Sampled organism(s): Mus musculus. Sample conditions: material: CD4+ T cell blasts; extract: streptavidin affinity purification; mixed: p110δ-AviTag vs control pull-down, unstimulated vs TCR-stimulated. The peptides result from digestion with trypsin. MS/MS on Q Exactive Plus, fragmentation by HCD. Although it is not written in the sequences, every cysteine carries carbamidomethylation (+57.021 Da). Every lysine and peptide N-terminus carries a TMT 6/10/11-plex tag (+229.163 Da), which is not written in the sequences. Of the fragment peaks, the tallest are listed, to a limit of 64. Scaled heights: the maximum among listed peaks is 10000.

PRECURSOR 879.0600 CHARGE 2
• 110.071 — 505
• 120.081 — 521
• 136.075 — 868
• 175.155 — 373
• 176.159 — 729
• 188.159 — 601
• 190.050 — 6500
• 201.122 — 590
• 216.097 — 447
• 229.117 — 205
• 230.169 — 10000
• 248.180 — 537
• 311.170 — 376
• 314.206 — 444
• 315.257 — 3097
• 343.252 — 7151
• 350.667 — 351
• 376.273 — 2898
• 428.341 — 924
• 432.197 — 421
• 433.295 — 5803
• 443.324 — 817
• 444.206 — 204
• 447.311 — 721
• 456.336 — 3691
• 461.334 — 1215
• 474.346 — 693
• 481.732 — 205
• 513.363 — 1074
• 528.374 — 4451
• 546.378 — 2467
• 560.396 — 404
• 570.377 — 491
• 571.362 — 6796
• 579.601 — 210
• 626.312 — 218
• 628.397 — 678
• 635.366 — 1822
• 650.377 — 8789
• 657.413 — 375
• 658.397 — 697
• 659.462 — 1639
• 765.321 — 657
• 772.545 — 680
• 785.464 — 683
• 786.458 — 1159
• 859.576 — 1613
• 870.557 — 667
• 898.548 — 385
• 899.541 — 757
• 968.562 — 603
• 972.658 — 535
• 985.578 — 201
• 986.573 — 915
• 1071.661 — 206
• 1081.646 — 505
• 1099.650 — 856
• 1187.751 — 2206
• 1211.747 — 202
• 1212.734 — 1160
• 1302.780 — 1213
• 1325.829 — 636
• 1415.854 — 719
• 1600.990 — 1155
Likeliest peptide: LINSQISLLIGK (highly likely, 90%)
Molecular formula: C75[13C]8H147N17[15N]2O21
Share of listed intensity explained: 48%
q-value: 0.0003
Protein: Phosphatidylinositol 4,5-bisphosphate 3-kinase catalytic subunit delta isoform (Pik3cd, O35904)
Location: 112-123
Taxon: Mus musculus
Observed mass: 1756.105 Da
Order not shown by the fragments: none
Peaks accounted for: 230.169 [intact tag] | 343.252 [b(1)] | 433.295 [y(2)] | 456.336 [b(2)] | 315.257 [a(1)] | 376.273 [y(1)] | 546.378 [y(3)] | 1187.751 [y(9)] | 659.462 [y(4)] | 859.576 [y(6)] | 428.341 [a(2)] | 785.464 [b(5)] | 772.545 [y(5)] | 870.557 [p-NH3++] | 968.562 [b(7)-NH3] | 972.658 [y(7)] | 1081.646 [b(8)-NH3] | 570.377 [b(3)] | 314.206 [ISL internal] | 898.548 [b(6)] | 657.413 [b(4)] | 1211.747 [b(9)] | 985.578 [b(7)]